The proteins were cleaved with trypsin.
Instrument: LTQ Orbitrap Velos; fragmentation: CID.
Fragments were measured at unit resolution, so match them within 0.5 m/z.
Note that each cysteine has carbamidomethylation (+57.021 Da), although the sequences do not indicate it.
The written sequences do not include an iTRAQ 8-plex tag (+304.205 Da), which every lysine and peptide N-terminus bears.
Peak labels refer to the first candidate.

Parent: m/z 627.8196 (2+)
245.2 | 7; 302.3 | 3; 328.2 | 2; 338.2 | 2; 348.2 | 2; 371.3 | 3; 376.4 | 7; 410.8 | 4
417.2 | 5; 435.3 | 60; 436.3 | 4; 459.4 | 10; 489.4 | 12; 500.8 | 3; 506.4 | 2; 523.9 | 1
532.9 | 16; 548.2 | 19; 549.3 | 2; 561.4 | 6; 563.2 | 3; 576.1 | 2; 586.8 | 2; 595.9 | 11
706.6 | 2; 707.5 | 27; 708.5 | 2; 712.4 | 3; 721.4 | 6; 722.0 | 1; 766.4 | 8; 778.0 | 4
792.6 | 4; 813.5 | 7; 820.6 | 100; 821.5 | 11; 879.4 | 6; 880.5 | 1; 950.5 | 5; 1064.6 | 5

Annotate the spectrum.
338.2: y3 +M[Oxidation]GD
435.3: y4 +P
548.2: y5 +L
766.4: y6 +W[Dioxidation]
879.4: y7 +L
376.4: b1 +A
489.4: b2 +L
707.5: b3 +W[Dioxidation]
820.6: b4 +L
1064.6: b6 +PM[Oxidation]
417.2: y4-H2O
792.6: a4
436.3: y4 M+1
549.3: y5 M+1
708.5: b3 M+1
821.5: b4 M+1
880.5: y7 M+1

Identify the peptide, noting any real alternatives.
ALW[Dioxidation]LPM[Oxidation]GD
Chance of being right: 0.90